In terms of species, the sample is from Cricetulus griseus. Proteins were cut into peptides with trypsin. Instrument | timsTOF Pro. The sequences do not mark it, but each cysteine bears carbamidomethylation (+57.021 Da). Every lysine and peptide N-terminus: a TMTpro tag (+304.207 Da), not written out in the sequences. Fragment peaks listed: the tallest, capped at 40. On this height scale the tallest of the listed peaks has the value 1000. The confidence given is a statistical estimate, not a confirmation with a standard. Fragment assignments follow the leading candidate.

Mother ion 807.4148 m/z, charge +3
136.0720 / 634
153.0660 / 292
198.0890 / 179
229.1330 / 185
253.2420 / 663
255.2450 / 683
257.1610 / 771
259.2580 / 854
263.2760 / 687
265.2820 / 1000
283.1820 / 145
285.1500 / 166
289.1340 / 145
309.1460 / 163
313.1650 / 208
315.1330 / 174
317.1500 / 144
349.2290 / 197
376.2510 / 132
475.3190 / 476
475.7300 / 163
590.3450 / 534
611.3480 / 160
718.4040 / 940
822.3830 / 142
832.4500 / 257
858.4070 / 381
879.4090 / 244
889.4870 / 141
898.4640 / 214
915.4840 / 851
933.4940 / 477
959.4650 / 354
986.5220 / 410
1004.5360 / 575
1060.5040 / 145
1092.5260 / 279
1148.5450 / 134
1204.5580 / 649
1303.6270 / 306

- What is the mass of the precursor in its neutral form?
  By the relation M = (m/z − 1.00728) × 3, M is 2419.223 Da.

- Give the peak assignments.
  858.4070 → y7
959.4650 → y8 +T
1060.5040 → y9 +T
1204.5580 → y11 +GS
1303.6270 → y12 +V
376.2510 → b1 +A
475.3190 → b2 +V
590.3450 → b3 +D
718.4040 → b4 +Q
832.4500 → b5 +N
933.4940 → b6 +T
1004.5360 → b7 +A
257.1610 → y2-NH3
915.4840 → b6-H2O
986.5220 → b7-H2O

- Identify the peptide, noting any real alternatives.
  - AVDQNTAIVGSTTGSNYYVR (almost certain)